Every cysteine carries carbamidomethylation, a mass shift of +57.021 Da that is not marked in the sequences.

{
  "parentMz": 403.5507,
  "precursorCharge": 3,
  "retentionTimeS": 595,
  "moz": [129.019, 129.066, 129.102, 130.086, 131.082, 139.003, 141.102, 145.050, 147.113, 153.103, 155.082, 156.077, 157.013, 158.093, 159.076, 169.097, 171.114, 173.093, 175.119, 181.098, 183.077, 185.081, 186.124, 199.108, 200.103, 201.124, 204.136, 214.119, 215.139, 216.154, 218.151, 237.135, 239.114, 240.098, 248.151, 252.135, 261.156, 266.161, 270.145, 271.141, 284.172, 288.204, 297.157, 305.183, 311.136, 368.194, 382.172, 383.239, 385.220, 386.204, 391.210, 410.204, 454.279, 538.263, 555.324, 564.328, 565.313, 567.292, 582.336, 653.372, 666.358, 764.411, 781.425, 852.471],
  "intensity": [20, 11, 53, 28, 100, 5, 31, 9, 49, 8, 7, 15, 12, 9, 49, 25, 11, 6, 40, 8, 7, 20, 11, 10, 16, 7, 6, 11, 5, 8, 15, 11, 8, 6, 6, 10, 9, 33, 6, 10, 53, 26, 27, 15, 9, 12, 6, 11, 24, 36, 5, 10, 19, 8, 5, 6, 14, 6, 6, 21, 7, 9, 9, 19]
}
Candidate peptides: {"SATPAQAQAVHK": "99%"}
Mods: none
Explained intensity: 53%
Protein match: Triosephosphate isomerase (tpiA, B4F161)
Protein positions: 177-188
Taxon: Proteus mirabilis
Order not shown by the fragments: S1-A2, T3-P4
Annotation: 131.082 is a2, 284.172 is y2, 129.102 is y1-H2O, 147.113 is y1, 159.076 is b2, 266.161 is y2-H2O, 130.086 is y1-NH3, 297.157 is internal PAQ, 653.372 is y6, 454.279 is y4, 852.471 is y8, 565.313 is y5-NH3, 368.194 is internal PAQA, 383.239 is y3, 252.135 is internal ATP-H2O, 271.141 is internal AQA, 410.204 is b5-H2O, 764.411 is y7-NH3, 781.425 is y7, 538.263 is b6-H2O, 270.145 is internal ATP, 582.336 is y5, 567.292 is internal PAQAQA

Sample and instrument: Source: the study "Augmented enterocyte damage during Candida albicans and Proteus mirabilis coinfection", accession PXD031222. The study covers Candida albicans and Proteus mirabilis HI4320. Conditions of this sample: strain: HI4320; medium: KBM cell culture medium; treatment: none (unconditioned medium); time: 5 h. The digesting enzyme was trypsin. Tandem mass spectra were obtained on Q Exactive HF.